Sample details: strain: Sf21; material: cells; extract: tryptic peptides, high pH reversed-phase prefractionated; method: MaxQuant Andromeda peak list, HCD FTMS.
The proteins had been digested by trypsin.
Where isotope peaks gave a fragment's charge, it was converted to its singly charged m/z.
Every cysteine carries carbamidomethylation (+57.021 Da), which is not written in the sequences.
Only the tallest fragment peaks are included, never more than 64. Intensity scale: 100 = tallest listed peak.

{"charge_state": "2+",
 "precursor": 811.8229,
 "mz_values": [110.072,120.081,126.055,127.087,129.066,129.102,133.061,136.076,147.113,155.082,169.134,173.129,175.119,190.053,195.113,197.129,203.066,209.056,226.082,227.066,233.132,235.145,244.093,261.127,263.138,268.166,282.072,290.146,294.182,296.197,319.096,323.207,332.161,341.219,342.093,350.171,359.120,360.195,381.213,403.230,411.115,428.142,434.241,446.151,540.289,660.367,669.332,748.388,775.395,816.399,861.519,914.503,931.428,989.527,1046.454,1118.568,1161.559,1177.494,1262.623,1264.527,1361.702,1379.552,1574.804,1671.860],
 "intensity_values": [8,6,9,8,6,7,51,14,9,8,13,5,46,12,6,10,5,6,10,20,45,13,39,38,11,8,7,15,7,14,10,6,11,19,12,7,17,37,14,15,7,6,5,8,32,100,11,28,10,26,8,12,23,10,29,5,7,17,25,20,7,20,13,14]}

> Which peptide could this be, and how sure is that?
DQDSMDDFEHLDR - 99%

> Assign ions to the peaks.
175.119 (y1) | 244.093 (b2) | 540.289 (y4) | 1046.454 (y8) | 816.399 (y6) | 931.428 (y7) | 1379.552 (y11) | 227.066 (b2-NH3) | 1264.527 (y10) | 1177.494 (y9) | 359.120 (b3) | 290.146 (y2) | 403.230 (y3) | 342.093 (b3-NH3) | 669.332 (y5) | 226.082 (b2-H2O) | 110.072 (immonium H) | 446.151 (b4) | 428.142 (b4-H2O) | 120.081 (immonium F)